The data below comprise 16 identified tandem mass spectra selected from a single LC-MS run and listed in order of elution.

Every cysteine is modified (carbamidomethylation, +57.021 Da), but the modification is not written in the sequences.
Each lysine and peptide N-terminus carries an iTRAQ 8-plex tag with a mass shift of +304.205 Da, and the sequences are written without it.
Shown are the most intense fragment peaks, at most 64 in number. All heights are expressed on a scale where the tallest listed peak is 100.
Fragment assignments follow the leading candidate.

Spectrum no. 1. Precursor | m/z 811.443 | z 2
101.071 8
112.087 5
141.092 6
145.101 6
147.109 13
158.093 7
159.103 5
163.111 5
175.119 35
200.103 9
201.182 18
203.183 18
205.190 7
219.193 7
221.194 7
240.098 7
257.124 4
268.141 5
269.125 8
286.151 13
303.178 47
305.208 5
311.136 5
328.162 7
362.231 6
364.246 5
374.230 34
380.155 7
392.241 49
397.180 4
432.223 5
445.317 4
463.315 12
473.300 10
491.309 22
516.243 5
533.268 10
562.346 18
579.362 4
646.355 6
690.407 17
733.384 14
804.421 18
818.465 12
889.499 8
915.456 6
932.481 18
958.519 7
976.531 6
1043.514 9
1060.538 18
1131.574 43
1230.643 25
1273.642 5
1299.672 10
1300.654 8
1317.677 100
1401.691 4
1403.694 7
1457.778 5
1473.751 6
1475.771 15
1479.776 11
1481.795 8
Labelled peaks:
Imm-Q 101.071
Imm-R-NH3 112.087
y1-NH3 158.093
y1 175.119
AQ internal 200.103
QQ internal 257.124
y2-NH3 286.151
y2 303.178
AQQ internal 328.162
a1 364.246
b1 392.241
y3 432.223
a2 463.315
b2-H2O 473.300
b2 491.309
y4-NH3 516.243
y4 533.268
b3 562.346
y5 646.355
b4 690.407
y6 733.384
y7 804.421
b5 818.465
b6 889.499
y8-NH3 915.456
y8 932.481
b7-H2O 958.519
b7 976.531
y9-NH3 1043.514
y9 1060.538
y10 1131.574
y11 1230.643
Leading candidate: SVAQQASLTEQR
Certainty: confident
Other contenders: none
Molecular formula: C60[13C]7H116N21[15N]O24 | Share of listed intensity explained: 57% | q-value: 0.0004 | Measured neutral mass: 1620.871 Da

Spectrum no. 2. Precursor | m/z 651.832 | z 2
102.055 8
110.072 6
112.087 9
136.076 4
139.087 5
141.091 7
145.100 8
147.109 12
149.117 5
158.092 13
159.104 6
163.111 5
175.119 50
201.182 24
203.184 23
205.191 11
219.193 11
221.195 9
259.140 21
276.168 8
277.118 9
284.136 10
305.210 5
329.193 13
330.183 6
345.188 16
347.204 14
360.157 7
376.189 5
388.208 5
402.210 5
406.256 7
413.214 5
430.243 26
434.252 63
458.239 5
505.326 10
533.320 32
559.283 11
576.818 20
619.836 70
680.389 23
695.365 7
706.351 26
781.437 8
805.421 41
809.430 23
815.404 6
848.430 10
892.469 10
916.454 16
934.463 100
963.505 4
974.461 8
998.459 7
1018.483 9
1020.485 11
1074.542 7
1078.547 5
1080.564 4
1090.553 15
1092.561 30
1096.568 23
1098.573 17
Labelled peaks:
Imm-E 102.055
Imm-R-NH3 112.087
y1-NH3 158.092
y1 175.119
y2-NH3 259.140
y2 276.168
whole tag 305.210
y3-H2O 329.193
y3-NH3 330.183
y3 347.204
a1 406.256
b1 434.252
a2 505.326
b2 533.320
y5-CH4SO 559.283
parent-CH4SO++ 619.836
b3 680.389
y6-CH4SO 706.351
a4 781.437
y7-CH4SO 805.421
b4 809.430
b5-CH4SO 892.469
b6-CH4SO 963.505
Leading candidate: EVFEM[+15.9949]ATR
Certainty: confident
Other contenders: none
Molecular formula: C49[13C]7H91N14[15N]O18S | Share of listed intensity explained: 47% | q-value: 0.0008 | Measured neutral mass: 1301.649 Da

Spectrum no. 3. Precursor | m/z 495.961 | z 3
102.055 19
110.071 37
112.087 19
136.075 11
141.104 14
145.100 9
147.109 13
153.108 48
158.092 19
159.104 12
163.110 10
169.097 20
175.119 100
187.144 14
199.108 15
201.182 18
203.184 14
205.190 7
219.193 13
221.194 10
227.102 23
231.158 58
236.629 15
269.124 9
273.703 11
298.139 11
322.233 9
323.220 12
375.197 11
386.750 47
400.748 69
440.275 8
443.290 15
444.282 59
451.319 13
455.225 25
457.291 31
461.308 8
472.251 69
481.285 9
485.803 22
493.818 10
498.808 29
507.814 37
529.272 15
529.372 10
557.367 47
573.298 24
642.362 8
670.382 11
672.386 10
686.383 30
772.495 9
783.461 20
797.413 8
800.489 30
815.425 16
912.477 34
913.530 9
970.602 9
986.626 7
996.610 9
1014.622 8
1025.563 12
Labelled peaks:
Imm-E 102.055
Imm-R-NH3 112.087
y1-NH3 158.092
PA internal 169.097
y1 175.119
TP internal 199.108
PE internal 227.102
b1++ 231.158
y4++ 236.629
PAE internal 298.139
y3 375.197
b4++ 400.748
y4-NH3 455.225
b5++ 457.291
b1 461.308
y4 472.251
b6-H2O++ 498.808
b6++ 507.814
b2-NH3 557.367
y5 573.298
y6 686.383
a4 772.495
b4-NH3 783.461
y7-H2O 797.413
b4 800.489
y7 815.425
y8 912.477
a6 986.626
b6-H2O 996.610
b6 1014.622
y9 1025.563
Leading candidate: RLPELTPAER
Certainty: confident
Other contenders: none
Molecular formula: C58[13C]7H112N19[15N]O19 | Share of listed intensity explained: 61% | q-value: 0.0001 | Measured neutral mass: 1484.861 Da

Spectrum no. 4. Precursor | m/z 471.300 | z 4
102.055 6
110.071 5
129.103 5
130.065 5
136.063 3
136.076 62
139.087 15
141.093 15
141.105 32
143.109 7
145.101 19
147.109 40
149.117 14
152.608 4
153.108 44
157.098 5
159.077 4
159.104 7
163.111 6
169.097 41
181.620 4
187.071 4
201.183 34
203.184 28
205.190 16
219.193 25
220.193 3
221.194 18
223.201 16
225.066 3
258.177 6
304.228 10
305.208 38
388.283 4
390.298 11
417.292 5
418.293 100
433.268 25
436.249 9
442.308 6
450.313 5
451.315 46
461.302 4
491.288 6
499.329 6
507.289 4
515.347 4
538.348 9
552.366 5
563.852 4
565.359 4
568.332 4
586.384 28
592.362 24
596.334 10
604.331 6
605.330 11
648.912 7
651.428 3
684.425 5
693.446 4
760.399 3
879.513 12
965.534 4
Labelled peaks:
Imm-E 102.055
whole tag 305.208
a1 390.298
b1 418.293
y2++ 442.308
y1 451.315
y3++ 499.329
b2 515.347
y4++ 563.852
b3 586.384
y5++ 592.362
y6++ 648.912
y7++ 684.425
Leading candidate: IPAIGENKK
Certainty: confident
Other contenders: none
Molecular formula: C64[13C]21H148N21[15N]3O22 | Share of listed intensity explained: 31% | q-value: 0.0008 | Measured neutral mass: 1881.171 Da

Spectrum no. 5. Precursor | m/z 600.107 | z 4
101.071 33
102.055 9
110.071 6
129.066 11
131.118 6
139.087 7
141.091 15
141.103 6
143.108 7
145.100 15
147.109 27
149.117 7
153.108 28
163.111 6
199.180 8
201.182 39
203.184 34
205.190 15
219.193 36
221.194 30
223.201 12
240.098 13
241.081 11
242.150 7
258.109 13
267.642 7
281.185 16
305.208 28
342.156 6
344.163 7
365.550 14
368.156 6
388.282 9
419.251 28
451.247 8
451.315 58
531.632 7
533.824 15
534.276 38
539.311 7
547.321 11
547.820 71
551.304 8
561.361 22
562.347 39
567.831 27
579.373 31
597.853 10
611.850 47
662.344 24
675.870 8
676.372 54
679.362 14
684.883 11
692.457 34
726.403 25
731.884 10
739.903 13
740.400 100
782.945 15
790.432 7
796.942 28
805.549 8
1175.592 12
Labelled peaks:
Imm-Q 101.071
Imm-E 102.055
QE-H2O internal 240.098
QL internal 242.150
QE internal 258.109
whole tag 305.208
b1 419.251
y1 451.315
b2 534.276
b4-NH3++ 539.311
b4++ 547.820
y2-H2O 561.361
y2-NH3 562.347
y2 579.373
b5++ 611.850
b6++ 676.372
y3 692.457
b7-NH3++ 731.884
b7++ 740.400
b8++ 796.942
Leading candidate: NDQKQEQLLLQK
Certainty: confident
Other contenders: none
Molecular formula: C84[13C]21H181N28[15N]3O31 | Share of listed intensity explained: 52% | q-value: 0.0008 | Measured neutral mass: 2396.399 Da

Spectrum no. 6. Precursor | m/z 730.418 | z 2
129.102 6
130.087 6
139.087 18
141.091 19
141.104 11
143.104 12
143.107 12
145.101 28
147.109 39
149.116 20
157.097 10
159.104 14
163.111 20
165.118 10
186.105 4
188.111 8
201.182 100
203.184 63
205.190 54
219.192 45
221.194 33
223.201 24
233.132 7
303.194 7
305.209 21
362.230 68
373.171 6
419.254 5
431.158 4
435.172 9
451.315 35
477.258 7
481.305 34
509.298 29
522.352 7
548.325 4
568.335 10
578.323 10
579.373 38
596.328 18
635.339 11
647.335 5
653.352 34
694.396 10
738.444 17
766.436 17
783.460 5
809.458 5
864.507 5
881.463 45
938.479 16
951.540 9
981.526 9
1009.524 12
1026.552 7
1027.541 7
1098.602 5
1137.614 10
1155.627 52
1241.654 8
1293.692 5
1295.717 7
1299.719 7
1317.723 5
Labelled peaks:
whole tag 305.209
b1 362.230
SGLD internal 373.171
y1 451.315
a2 481.305
b2 509.298
y2 522.352
a3 568.335
b3-H2O 578.323
y3 579.373
b3 596.328
b4-H2O 635.339
b4 653.352
y4 694.396
a5 738.444
b5 766.436
y6 864.507
b6 881.463
b7 938.479
y7 951.540
a8 981.526
b8 1009.524
y8 1098.602
Leading candidate: GFSGLDGAK
Certainty: confident
Other contenders: none
Molecular formula: C51[13C]14H106N16[15N]2O19 | Share of listed intensity explained: 39% | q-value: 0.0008 | Measured neutral mass: 1458.821 Da

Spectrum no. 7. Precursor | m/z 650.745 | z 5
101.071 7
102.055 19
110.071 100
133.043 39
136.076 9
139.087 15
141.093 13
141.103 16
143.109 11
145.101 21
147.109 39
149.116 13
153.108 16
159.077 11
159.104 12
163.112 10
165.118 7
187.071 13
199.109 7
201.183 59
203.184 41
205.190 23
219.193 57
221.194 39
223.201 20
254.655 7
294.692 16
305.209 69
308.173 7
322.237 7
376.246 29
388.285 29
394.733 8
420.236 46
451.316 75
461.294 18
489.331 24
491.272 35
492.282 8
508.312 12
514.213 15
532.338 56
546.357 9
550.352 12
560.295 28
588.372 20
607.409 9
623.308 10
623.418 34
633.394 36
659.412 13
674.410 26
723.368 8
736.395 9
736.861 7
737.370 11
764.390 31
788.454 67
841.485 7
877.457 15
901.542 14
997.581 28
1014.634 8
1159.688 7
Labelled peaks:
Imm-Q 101.071
Imm-E 102.055
Imm-H 110.071
Imm-C(cam) 133.043
y2++ 294.692
whole tag 305.209
GHL internal 308.173
y4++ 394.733
b1 420.236
y1 451.316
b2 491.272
y2 588.372
a3 623.308
y3 659.412
a4 736.395
b4 764.390
y4 788.454
b10++ 877.457
y5 901.542
y6-NH3 997.581
y6 1014.634
Leading candidate: DACIIEKGEEQCGHLIEAHK
Certainty: confident
Other contenders: none
Molecular formula: C118[13C]21H229N38[15N]3O43S2 | Share of listed intensity explained: 43% | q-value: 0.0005 | Measured neutral mass: 3248.689 Da

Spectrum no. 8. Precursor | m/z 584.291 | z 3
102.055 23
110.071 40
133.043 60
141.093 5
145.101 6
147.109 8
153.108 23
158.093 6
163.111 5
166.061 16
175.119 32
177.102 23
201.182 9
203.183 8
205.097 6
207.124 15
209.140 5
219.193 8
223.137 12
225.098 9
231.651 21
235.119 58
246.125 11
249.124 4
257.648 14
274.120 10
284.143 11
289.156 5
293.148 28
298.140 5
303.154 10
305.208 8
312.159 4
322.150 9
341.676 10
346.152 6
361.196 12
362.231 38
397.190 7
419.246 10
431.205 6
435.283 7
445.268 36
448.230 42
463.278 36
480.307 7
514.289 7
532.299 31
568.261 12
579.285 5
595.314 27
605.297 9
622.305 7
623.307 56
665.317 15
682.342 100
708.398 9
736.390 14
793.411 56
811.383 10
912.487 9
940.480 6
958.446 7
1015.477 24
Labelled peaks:
Imm-E 102.055
Imm-H 110.071
Imm-C(cam) 133.043
y1-NH3 158.093
y1 175.119
GF-CO internal 177.102
GF internal 205.097
PH-CO internal 207.124
HS internal 225.098
PH internal 235.119
CL-CO internal 246.125
CL internal 274.120
y4-H2O++ 284.143
y4++ 293.148
whole tag 305.208
PHS internal 322.150
y5++ 341.676
y2 361.196
b1 362.231
y6-H2O++ 397.190
y3-NH3 431.205
a2 435.283
b2-H2O 445.268
y3 448.230
b2 463.278
y4-NH3 568.261
a3 595.314
b3-H2O 605.297
b3 623.307
y5-NH3 665.317
y5 682.342
a4 708.398
b4 736.390
b5 793.411
y6 811.383
a6 912.487
b6 940.480
y7 958.446
y8 1015.477
Leading candidate: GTCLGFEPHSWR
Certainty: confident
Other contenders: none
Molecular formula: C71[13C]7H115N22[15N]O21S | Share of listed intensity explained: 79% | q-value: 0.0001 | Measured neutral mass: 1749.851 Da

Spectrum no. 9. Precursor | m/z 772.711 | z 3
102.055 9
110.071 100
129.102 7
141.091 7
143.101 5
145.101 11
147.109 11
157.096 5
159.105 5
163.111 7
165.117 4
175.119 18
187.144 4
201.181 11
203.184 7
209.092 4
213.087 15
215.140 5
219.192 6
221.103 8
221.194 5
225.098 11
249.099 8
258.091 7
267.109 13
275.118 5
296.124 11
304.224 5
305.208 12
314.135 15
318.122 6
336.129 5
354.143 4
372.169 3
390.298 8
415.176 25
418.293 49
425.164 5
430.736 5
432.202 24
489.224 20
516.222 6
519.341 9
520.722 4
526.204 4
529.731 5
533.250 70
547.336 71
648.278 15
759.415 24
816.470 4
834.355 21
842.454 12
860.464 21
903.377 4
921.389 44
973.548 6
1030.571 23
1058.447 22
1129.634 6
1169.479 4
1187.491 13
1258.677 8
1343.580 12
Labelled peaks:
Imm-E 102.055
Imm-H 110.071
GV-CO internal 129.102
GV internal 157.096
y1 175.119
TL-CO internal 187.144
PD internal 213.087
TL internal 215.140
HS internal 225.098
EH-H2O internal 249.099
PC internal 258.091
EH internal 267.109
PDT-H2O internal 296.124
PDT internal 314.135
y2-NH3 318.122
EHS-H2O internal 336.129
EHS internal 354.143
a1 390.298
y3-NH3 415.176
b1 418.293
y3 432.202
y4-NH3 516.222
a2 519.341
y8-H2O++ 520.722
HSWD internal 526.204
y8++ 529.731
y4 533.250
b2 547.336
y5 648.278
b4 759.415
y6 834.355
b5-H2O 842.454
b5 860.464
y7-H2O 903.377
y7 921.389
b6 973.548
b7 1030.571
y8 1058.447
b8 1129.634
y9-H2O 1169.479
y9 1187.491
b9 1258.677
y11 1343.580
Leading candidate: IEPDTLGVEHSWDTPCR
Certainty: confident
Other contenders: none
Molecular formula: C93[13C]7H154N27[15N]O33S | Share of listed intensity explained: 83% | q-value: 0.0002 | Measured neutral mass: 2315.111 Da

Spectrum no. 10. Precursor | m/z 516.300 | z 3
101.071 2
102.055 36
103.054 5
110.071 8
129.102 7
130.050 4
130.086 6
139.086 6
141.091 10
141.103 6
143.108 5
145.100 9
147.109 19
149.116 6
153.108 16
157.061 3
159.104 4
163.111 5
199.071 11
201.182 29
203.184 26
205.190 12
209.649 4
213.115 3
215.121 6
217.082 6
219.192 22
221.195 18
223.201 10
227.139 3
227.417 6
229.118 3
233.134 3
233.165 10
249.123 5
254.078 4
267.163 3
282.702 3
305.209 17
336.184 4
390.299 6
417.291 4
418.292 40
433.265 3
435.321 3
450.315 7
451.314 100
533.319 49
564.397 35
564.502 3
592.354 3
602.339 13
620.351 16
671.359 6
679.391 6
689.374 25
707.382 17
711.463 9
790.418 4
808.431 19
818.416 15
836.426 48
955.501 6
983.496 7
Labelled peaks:
Imm-E 102.055
SE-H2O internal 199.071
SE internal 217.082
y2++ 282.702
whole tag 305.209
a1 390.299
b1 418.292
y1 451.314
b2 533.319
y2 564.397
a3 592.354
b3-H2O 602.339
b3 620.351
a4 679.391
b4-H2O 689.374
b4 707.382
y3 711.463
a5 808.431
b5-H2O 818.416
b5 836.426
a6 955.501
b6 983.496
Leading candidate: LDSSEFLK
Certainty: confident
Other contenders: none
Molecular formula: C56[13C]14H115N15[15N]2O21 | Share of listed intensity explained: 60% | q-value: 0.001 | Measured neutral mass: 1545.878 Da

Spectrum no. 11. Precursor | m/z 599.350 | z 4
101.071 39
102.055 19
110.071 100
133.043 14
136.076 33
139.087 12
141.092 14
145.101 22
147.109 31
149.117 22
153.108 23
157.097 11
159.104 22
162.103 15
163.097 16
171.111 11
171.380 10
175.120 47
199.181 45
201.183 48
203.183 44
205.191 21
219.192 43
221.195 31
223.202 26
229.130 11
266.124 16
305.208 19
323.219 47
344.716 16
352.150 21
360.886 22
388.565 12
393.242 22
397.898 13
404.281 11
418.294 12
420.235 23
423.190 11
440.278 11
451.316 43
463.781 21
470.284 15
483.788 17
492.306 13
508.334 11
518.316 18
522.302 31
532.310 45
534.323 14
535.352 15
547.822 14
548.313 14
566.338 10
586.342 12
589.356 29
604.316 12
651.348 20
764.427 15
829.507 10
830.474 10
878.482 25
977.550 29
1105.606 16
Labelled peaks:
Imm-Q 101.071
Imm-E 102.055
Imm-H 110.071
Imm-Y 136.076
y1 175.120
y2-NH3 229.130
b1 418.294
y4 522.302
y5 651.348
y6 764.427
y7 878.482
y8 977.550
y9 1105.606
Leading candidate: IIPPGSGIIHQVNLEYLAR
Certainty: fairly confident
Other contenders: none
Molecular formula: C103[13C]7H180N29[15N]O29 | Share of listed intensity explained: 27% | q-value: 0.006 | Measured neutral mass: 2393.371 Da

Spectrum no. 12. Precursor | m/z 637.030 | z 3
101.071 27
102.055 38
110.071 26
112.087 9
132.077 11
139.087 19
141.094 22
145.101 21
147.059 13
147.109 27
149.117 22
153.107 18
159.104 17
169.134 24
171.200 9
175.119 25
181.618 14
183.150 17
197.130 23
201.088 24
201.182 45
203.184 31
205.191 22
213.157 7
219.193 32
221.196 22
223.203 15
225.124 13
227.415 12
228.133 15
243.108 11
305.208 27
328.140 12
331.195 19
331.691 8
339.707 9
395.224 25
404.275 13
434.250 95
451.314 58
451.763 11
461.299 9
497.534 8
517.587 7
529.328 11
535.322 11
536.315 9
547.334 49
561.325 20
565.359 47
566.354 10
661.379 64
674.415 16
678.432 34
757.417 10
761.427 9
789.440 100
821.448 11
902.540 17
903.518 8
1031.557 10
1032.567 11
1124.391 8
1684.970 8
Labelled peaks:
Imm-Q 101.071
Imm-E 102.055
whole tag 305.208
b1 434.250
y1 451.314
b2-H2O 529.328
b2 547.334
y2 565.359
b3 661.379
y3 678.432
b4 789.440
b5 902.540
b6 1031.557
b6 isotope 1032.567
Leading candidate: ELNQIEAELNK
Certainty: confident
Other contenders: none
Molecular formula: C69[13C]14H141N21[15N]2O27 | Share of listed intensity explained: 42% | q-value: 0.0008 | Measured neutral mass: 1908.068 Da

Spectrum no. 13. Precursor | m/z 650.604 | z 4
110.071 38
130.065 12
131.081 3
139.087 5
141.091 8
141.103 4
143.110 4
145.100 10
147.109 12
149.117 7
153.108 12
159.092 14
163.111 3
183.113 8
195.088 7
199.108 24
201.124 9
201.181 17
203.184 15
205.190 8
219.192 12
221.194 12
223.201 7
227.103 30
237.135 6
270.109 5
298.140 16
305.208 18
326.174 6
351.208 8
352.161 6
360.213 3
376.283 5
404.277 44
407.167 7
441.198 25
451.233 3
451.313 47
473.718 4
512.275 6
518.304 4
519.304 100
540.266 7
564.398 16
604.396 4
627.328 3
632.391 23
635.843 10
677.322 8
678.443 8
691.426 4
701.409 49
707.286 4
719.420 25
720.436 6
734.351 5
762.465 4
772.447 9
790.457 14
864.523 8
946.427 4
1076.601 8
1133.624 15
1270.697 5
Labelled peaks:
Imm-H 110.071
Imm-W 159.092
LS-H2O internal 183.113
HG internal 195.088
PE-CO internal 199.108
LS internal 201.124
PE internal 227.103
VH internal 237.135
GPD internal 270.109
APE internal 298.140
DVH internal 352.161
a1 376.283
b1 404.277
HGPD internal 407.167
PEVD internal 441.198
y1 451.313
b2 519.304
PEVDV internal 540.266
y2 564.398
a3 604.396
y8-NH3++ 627.328
b3 632.391
y8++ 635.843
PEVDVH internal 677.322
y3 678.443
a4 691.426
b4-H2O 701.409
b4 719.420
a5 762.465
b5-H2O 772.447
b5 790.457
y4 864.523
y6 1076.601
y7 1133.624
y8 1270.697
Leading candidate: VDLSAPEVDVHGPDWNLK
Certainty: confident
Other contenders: none
Molecular formula: C103[13C]14H183N29[15N]2O35 | Share of listed intensity explained: 73% | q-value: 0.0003 | Measured neutral mass: 2598.387 Da

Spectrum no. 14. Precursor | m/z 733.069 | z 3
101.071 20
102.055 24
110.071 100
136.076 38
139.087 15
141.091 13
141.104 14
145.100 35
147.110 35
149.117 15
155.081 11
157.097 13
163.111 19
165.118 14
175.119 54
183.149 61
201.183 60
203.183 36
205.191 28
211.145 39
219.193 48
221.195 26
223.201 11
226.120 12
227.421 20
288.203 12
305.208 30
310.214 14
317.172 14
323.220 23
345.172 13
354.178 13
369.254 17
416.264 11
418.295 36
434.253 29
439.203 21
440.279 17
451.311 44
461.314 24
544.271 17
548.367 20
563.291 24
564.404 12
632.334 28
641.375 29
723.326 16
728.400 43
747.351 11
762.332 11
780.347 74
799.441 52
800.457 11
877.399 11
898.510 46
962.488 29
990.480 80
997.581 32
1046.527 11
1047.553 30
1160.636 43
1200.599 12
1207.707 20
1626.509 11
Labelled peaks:
Imm-Q 101.071
Imm-E 102.055
y1 175.119
y2 288.203
PIV internal 310.214
PQGA internal 354.178
y4 416.264
b1 434.253
b2 563.291
y6 641.375
b3 723.326
y7 728.400
b4-H2O 762.332
b4 780.347
y8 799.441
b5 877.399
y9 898.510
a6 962.488
b6 990.480
y10 997.581
y12 1207.707
Leading candidate: EECGPLPIVVASPQGALR
Certainty: confident
Other contenders: none
Molecular formula: C89[13C]7H161N26[15N]O29S | Share of listed intensity explained: 37% | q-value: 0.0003 | Measured neutral mass: 2196.185 Da

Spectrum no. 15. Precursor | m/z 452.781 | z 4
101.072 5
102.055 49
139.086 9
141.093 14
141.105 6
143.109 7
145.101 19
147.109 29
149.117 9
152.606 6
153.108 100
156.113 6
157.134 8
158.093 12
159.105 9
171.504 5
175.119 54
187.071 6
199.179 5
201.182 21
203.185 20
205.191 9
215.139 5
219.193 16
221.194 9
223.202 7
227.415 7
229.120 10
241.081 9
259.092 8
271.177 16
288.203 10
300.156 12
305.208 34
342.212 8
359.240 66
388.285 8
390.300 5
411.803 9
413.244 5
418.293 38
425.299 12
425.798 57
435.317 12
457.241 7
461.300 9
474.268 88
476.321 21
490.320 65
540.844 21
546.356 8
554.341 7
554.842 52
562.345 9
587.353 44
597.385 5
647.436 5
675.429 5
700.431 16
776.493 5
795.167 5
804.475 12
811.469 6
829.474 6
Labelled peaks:
Imm-E 102.055
y1-NH3 158.093
y1 175.119
DA internal 187.071
y4-NH3++ 229.120
EE-H2O internal 241.081
EE internal 259.092
y2-NH3 271.177
y2 288.203
IDA internal 300.156
whole tag 305.208
y3-NH3 342.212
y3 359.240
a1 390.300
b1 418.293
b2++ 425.798
y4-NH3 457.241
y4 474.268
b3++ 490.320
b4++ 554.842
KE internal 562.345
y5 587.353
y6 700.431
KEEL internal 804.475
y7-H2O 811.469
y7 829.474
Leading candidate: LKEELIDAIR
Certainty: confident
Other contenders: none
Molecular formula: C67[13C]14H142N20[15N]2O23 | Share of listed intensity explained: 60% | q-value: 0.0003 | Measured neutral mass: 1807.095 Da

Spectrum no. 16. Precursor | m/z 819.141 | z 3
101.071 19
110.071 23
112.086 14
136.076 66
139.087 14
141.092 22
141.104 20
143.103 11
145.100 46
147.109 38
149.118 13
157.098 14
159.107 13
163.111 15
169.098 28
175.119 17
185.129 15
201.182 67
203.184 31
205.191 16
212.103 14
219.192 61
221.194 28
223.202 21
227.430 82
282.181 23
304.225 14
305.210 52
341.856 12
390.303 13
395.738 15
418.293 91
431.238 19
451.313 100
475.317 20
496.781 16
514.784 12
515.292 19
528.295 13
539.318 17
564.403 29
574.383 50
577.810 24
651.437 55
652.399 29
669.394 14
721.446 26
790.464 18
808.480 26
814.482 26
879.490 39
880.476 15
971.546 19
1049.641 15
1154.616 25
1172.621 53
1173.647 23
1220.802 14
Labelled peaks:
Imm-Y 136.076
whole tag 305.210
a1 390.303
b1 418.293
y1 451.313
b2 475.317
y2 564.403
b3 574.383
y3 651.437
b4 721.446
b5-H2O 790.464
b5 808.480
y4 814.482
b6 971.546
b9-H2O 1154.616
b9 1172.621
Leading candidate: IGVFSYGSGLAATLYSLK
Certainty: confident
Other contenders: none
Molecular formula: C101[13C]14H183N25[15N]2O31 | Share of listed intensity explained: 41% | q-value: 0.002 | Measured neutral mass: 2454.401 Da

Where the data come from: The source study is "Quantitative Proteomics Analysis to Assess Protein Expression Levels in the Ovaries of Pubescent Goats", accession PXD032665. The analysed material came from Capra hircus. Experimental condition: strain: Anhui white goat; material: ovary; itraq mix: prepubertal and pubertal ovaries. Cleavage enzyme: trypsin. The measurements were made on Q Exactive HF.